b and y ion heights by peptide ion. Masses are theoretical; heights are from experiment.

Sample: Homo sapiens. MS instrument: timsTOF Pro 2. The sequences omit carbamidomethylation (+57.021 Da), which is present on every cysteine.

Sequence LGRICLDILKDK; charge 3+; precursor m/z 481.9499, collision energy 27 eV
262.14 50 y2
300.67 60 b5²⁺
308.71 38 y5²⁺
327.21 44 b3
357.21 50 b6²⁺
390.23 93 y3
414.72 50 b7²⁺
422.76 65 y7²⁺
440.30 40 b4
471.27 49 b8²⁺
503.32 81 y4
600.33 58 b5
616.40 93 y5
637.37 48 y10²⁺
649.37 43 b11²⁺
665.88 99 y11²⁺
713.41 40 b6
731.43 45 y6
828.44 100 b7
844.51 35 y7
941.52 26 b8
1004.54 28 y8
1054.61 39 b9

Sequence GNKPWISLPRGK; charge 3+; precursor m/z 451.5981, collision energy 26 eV
229.15 8 y4²⁺
292.15 8 b5²⁺
329.21 9 y6²⁺
348.70 5 b6²⁺
360.24 6 y3
385.75 4 y7²⁺
392.21 8 b7²⁺
397.22 8 b4
448.75 6 b8²⁺
457.29 11 y4
478.79 9 y8²⁺
527.31 24 y9²⁺
570.37 16 y5
575.33 8 b10²⁺
583.30 34 b5
591.36 7 y10²⁺
648.38 7 y11²⁺
657.40 100 y6
696.38 11 b6
770.49 9 y7
783.41 6 b7
896.50 6 b8
956.57 16 y8
1053.62 3 y9

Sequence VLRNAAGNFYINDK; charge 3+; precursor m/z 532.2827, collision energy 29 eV
489.27 60 y4
554.34 83 b5
610.33 78 b11²⁺
625.38 44 b6
652.33 72 y5
682.40 100 b7
796.44 97 b8
799.40 70 y6